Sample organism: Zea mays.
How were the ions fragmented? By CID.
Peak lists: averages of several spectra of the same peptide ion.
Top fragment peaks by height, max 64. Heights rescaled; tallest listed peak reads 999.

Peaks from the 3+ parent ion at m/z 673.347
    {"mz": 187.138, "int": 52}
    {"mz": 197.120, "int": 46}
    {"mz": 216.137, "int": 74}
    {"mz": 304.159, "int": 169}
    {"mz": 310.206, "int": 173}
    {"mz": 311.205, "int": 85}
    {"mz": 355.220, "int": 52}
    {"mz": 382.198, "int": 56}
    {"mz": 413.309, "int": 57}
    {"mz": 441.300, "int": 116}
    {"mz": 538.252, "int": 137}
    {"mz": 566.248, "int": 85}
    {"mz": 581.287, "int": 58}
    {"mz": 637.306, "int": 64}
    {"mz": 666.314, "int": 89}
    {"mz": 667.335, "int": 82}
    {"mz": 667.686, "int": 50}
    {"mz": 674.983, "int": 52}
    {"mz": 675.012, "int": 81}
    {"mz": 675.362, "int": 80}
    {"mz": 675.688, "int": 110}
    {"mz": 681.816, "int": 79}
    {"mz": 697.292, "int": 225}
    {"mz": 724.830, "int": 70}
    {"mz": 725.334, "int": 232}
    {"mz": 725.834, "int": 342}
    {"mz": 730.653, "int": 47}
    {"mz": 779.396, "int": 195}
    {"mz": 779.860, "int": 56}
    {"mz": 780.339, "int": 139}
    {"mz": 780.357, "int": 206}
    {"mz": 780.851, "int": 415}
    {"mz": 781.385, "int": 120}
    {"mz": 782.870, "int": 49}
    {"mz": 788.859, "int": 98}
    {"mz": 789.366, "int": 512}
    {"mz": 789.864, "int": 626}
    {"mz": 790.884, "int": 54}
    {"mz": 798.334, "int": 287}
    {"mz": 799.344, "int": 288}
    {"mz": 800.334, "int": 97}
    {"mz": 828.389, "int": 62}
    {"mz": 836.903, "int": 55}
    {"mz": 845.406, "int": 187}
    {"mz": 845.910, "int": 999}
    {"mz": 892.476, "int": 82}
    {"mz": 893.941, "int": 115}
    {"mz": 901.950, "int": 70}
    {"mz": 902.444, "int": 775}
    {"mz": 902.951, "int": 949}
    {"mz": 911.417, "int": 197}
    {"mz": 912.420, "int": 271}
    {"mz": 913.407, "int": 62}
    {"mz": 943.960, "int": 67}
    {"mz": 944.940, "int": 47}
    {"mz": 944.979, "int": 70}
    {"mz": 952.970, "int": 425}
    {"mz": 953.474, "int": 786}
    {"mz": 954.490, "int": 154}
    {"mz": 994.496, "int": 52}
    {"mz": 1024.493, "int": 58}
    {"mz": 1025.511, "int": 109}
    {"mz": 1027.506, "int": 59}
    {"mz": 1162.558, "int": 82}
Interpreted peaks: 304.159 = y2 | 566.248 = y4 | 697.292 = y5 | 798.334 = y6 | 911.417 = y7 | 1024.493 = y8 | 581.287 = y9^2 | 724.830 = y12^2 | 789.366 = y13^2 | 845.910 = y14^2 | 902.444 = y15^2 | 952.970 = y16^2 | 441.300 = b4 | 994.496 = b9 | 780.339 = y6-18 | 637.306 = y10-17^2 | 780.357 = y13-18^2 | 780.851 = y13-17^2 | 836.903 = y14-18^2 | 893.941 = y15-17^2 | 943.960 = y16-18^2 | 197.120 = b2-18 | 310.206 = b3-18 | 187.138 = a2 | 413.309 = a4 | 667.335 = p-18^3 | 667.686 = p-17^3 | 311.205 = b3-18 iso1 | 789.864 = y13^2 iso1 | 799.344 = y6 iso1 | 902.951 = y15^2 iso1 | 953.474 = y16^2 iso1
Match: ITIIQ(+0.98)SAEHILTMFDER
Certainty: secure, 99%
Mods: deamidation on Q5 | Intensity explained: 71%